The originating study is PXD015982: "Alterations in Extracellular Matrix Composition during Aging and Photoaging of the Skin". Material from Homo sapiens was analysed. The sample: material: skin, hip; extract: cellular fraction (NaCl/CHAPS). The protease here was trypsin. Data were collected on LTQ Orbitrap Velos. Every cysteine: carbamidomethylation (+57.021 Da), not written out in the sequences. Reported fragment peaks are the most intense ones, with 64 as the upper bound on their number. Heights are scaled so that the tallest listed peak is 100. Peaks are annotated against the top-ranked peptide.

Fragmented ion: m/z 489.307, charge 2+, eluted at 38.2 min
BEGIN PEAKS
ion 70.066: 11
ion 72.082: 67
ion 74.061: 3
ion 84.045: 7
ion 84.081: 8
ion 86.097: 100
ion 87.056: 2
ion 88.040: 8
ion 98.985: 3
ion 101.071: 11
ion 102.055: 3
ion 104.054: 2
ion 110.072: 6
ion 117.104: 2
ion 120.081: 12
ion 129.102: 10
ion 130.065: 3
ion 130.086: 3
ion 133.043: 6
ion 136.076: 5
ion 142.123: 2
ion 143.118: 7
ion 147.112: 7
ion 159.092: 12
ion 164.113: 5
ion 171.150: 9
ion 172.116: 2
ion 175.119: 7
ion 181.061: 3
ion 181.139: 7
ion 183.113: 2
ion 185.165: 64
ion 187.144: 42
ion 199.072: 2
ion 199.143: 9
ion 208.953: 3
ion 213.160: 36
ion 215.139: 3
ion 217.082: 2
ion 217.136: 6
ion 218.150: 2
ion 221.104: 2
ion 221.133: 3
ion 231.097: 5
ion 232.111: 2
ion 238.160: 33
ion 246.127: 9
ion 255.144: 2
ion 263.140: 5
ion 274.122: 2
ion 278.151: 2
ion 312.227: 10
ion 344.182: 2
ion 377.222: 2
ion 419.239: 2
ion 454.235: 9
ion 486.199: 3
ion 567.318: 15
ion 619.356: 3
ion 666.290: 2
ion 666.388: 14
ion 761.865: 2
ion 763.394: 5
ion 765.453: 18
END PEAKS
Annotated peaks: immonium V = 72.082 | immonium T = 74.061 | immonium L/I = 86.097 | immonium D = 88.040 | y(1)-NH3 = 164.113 | internal VV-CO = 171.150 | y(1) = 181.139 | a(2) = 185.165 | internal IT-CO = 187.144 | internal TD-H2O = 199.072 | internal VV = 199.143 | b(2) = 213.160 | internal IT = 215.139 | internal TD = 217.082 | y(2)-NH3 = 221.133 | y(2) = 238.160 | b(3) = 312.227 | y(4) = 454.235 | y(5) = 567.318 | y(6) = 666.388 | y(7) = 765.453
Candidate: VIVVITDGR[Label:13C(6)]
Reliability: 99%
Molecular formula: C37[13C]6H78N12O13; Protein's organism: Homo sapiens; Neutral mass: 976.599 Da